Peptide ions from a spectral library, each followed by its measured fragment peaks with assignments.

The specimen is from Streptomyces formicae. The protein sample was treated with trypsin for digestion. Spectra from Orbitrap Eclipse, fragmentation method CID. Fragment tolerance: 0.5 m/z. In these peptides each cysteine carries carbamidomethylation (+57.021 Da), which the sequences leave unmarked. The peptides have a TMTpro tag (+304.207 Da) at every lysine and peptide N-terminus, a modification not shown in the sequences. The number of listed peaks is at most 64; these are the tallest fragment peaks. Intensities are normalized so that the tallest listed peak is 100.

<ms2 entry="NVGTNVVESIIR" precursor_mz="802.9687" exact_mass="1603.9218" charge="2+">
<mz>1475.79 1450.78 1449.81 1448.78 1447.79 1446.76 1445.76 1444.78 1443.78 1431.77 1430.81 1429.74 1375.76 1300.67 1299.63 1204.60 1186.63 1117.59 1088.49 1087.65 1060.66 1030.53 988.55 946.53 930.46 929.59 889.49 845.88 845.27 818.62 817.48 794.78 794.35 793.87 791.40 790.90 790.38 788.35 787.34 785.31 782.10 781.51 780.94 776.62 768.71 767.96 750.54 724.95 718.50 717.42 716.41 693.22 676.43 664.35 617.29 559.20 549.37 548.34 518.32 494.76 490.34 488.36 445.17 419.23</mz>
<intensity>7 44 80 72 100 32 23 59 11 9 18 7 22 11 9 7 56 45 6 71 6 9 20 7 9 22 27 14 7 15 19 15 44 35 8 9 7 14 17 10 8 8 10 7 8 66 13 20 7 11 27 6 9 6 7 6 15 19 20 14 11 36 14 29</intensity>
<label>"" "" "" "" "" "" "" "" "" "b11+i" "b11" "" "" "b10-NH3" "b10-H2O" "b9" "y11" "b8" "y10+i" "y10" "" "y9" "b7" "" "y8+i" "y8" "b6" "" "" "" "" "" "precursor-H2O²⁺" "" "" "" "b5" "" "" "" "" "" "" "" "" "" "" "" "" "y6+i" "y6" "" "b4" "" "y5" "" "" "" "b2" "" "a2" "y4" "" "b1"</label>
</ms2>
Assignment confidence: 99%

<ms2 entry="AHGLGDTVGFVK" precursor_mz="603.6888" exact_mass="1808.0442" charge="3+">
<mz>1069.62 955.55 954.53 953.43 933.52 855.45 854.50 853.56 828.19 827.70 827.30 826.74 825.64 777.34 755.43 754.45 740.34 697.51 683.30 680.37 679.83 670.79 648.87 630.88 630.35 621.43 616.75 616.33 594.74 591.67 579.01 577.72 575.38 569.02 568.32 563.73 557.32 556.76 551.32 550.41 547.84 528.79 528.25 519.92 519.29 514.35 513.31 505.27 490.22 479.29 478.76 477.82 477.07 470.27 469.79 461.32 456.75 452.31 451.31 428.74 428.18 370.69 285.68 274.15</mz>
<intensity>6 11 36 10 13 8 11 43 5 5 5 10 10 7 27 100 11 24 7 36 62 7 6 16 82 18 11 19 15 14 8 8 8 10 62 12 25 45 12 80 9 21 70 26 68 11 11 8 13 21 73 5 7 12 32 7 7 10 86 13 78 7 6 8</intensity>
<label>"y7" "y6+i" "y6" "" "" "" "y5+i" "y5" "" "" "" "" "" "" "y4+i" "y4" "b5" "y3" "b4" "" "b11²⁺" "b11-H2O²⁺" "y10²⁺" "" "b10²⁺" "b10-H2O²⁺" "" "" "" "" "" "" "" "" "" "y8²⁺" "" "b9²⁺" "y2+i" "y2" "b9-H2O²⁺" "" "b8²⁺" "" "b8-H2O²⁺" "" "b2" "" "" "" "b7²⁺ or y11³⁺" "y6²⁺" "" "" "b7-H2O²⁺" "" "" "y1+i" "y1" "" "b6²⁺" "b5²⁺" "b3²⁺" ""</label>
</ms2>
Assignment confidence: 99%